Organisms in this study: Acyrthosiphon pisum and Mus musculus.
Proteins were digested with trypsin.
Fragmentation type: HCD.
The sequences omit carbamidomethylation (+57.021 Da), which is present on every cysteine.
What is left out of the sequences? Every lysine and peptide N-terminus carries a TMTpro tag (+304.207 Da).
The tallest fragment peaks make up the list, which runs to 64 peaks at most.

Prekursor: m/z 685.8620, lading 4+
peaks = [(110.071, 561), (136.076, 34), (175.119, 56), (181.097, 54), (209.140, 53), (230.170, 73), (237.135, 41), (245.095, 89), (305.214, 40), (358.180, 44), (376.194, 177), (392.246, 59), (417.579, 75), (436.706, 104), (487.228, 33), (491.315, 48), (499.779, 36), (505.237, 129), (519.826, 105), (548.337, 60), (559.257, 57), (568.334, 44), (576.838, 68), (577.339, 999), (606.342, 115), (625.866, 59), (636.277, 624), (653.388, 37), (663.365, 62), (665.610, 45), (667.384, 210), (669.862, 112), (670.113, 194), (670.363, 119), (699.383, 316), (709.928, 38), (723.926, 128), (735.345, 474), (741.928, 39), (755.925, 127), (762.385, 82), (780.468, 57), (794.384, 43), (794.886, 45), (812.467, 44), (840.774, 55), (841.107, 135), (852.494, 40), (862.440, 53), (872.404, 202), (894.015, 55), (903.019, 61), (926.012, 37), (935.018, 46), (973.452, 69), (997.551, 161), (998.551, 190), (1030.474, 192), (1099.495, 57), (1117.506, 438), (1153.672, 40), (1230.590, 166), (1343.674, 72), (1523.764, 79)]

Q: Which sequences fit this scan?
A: SVDKDPM(+15.99)LLSGTHVMEGSGR
How sure: firm, 99%

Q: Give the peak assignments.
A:
mz,ion
577.339,b5²⁺
636.277,y6
110.071,Imm-H
735.345,y7
1117.506,y11
699.383,b7²⁺
872.404,y8
670.113,precursor-CH4SO⁴⁺ isotope
1030.474,y10
376.194,y4
1230.590,y12
505.237,y5
755.925,b8²⁺
670.363,precursor-CH4SO⁴⁺ 2nd isotope
606.342,b3
669.862,precursor-CH4SO⁴⁺
519.826,b4²⁺
436.706,y8²⁺
245.095,internal PM(+15.99)
762.385,y15-CH4SO²⁺
1523.764,y15-CH4SO
1343.674,y13
973.452,y9
663.365,internal DKD
548.337,internal DK
392.246,b1
625.866,b6²⁺
559.257,y11²⁺
1099.495,y11-H2O
175.119,y1
209.140,internal HV-CO
491.315,b2
935.018,b12²⁺
794.886,y15²⁺ isotope
568.334,b5-H2O²⁺
812.467,b9²⁺
358.180,y4-H2O
794.384,y15²⁺
237.135,internal HV
305.214,whole tag
1153.672,b5
926.012,b12-H2O²⁺
487.228,y9²⁺

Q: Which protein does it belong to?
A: Plasma membrane calcium-transporting ATPase 2 (Atp2b2, Q9R0K7, Mus musculus), residues 251 to 270.

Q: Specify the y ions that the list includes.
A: y1, y4, y5, y6, y7, y8, y9, y10, y11, y12, y13 and y15.

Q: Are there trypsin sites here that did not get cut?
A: After K4; 1 in total.

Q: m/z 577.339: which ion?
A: m/z 577.339 is b5²⁺: the first 5 residues (SVDKD), charge 2+.